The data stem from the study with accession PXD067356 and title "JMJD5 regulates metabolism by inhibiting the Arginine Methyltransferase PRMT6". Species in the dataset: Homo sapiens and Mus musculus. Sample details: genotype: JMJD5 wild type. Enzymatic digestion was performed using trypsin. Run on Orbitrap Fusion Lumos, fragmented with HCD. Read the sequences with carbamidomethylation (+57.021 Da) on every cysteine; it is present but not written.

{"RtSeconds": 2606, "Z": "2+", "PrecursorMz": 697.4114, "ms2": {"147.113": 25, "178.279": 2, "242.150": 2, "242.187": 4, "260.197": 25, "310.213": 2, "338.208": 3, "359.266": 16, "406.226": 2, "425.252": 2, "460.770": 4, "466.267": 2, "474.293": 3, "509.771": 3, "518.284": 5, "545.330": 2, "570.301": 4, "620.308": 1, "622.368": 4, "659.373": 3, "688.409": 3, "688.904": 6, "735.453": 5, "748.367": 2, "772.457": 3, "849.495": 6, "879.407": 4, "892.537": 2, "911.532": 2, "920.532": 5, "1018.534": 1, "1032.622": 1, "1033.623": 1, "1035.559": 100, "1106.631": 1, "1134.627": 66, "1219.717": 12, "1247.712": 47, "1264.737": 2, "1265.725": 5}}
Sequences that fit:
  [Gln->pyro-Glu]-QLIQRLNADVLK: 99%
Molecular formula: C62H108N18O18 | Monoisotopic mass: 1392.8089 Da | Precursor mass error: -0.5 ppm | Backbone bonds with an ion: 9 of 11 | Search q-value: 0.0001
Peak labels: 147.113 = y1 | 242.150 = internal IQ | 242.187 = y2-H2O | 260.197 = y2 | 310.213 = a3 | 338.208 = b3 | 359.266 = y3 | 425.252 = b7^2 | 460.770 = b8^2 | 466.267 = b4 | 474.293 = y4 | 509.771 = b9-NH3^2 | 518.284 = b9^2 | 545.330 = y5 | 622.368 = b5 | 659.373 = y6 | 688.409 = precursor-H2O^2 | 688.904 = precursor-NH3^2 | 735.453 = b6 | 772.457 = y7 | 849.495 = b7 | 892.537 = a8 | 911.532 = y8-NH3 | 920.532 = b8 | 1018.534 = b9-NH3 | 1035.559 = b9 | 1106.631 = a10 | 1134.627 = b10 | 1219.717 = a11 | 1247.712 = b11